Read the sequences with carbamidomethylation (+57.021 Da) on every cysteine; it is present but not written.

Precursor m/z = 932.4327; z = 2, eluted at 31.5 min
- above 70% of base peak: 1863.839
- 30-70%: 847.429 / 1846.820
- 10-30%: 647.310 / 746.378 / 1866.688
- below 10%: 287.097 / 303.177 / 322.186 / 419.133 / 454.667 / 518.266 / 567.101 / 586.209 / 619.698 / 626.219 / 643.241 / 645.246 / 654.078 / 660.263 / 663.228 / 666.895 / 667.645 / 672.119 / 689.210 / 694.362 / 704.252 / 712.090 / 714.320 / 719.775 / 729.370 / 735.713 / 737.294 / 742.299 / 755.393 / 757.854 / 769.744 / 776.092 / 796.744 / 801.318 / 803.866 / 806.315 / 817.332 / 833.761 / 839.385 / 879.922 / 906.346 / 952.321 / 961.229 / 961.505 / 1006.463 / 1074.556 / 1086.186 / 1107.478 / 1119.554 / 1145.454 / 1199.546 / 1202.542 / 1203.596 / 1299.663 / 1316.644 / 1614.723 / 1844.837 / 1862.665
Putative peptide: GNDCTLENLTVENTAGR
Est. probability: 0.99
PTMs: only the fixed ones | Chemical formula: C73H122N24O31S | Calculated mass: 1862.8429 Da | Intensity explained: 48% | Bonds covered: 8 of 16 | Protein match: Pectinesterase (BKM63_19810, A0A1J7C3U7) | Species: Flavobacterium johnsoniae
Peak annotations:
* 287.097 = b3
* 303.177 = y3
* 518.266 = y5
* 643.241 = b6-H2O
* 647.310 = y6
* 746.378 = y7
* 847.429 = y8
* 1074.556 = y10
* 1199.546 = b11-H2O
* 1203.596 = y11
* 1299.663 = y12-NH3
* 1614.723 = b15-H2O
* 1863.839 = parent

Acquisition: The material is from Flavobacterium johnsoniae. Proteolytic enzyme: trypsin. The data come from timsTOF Pro.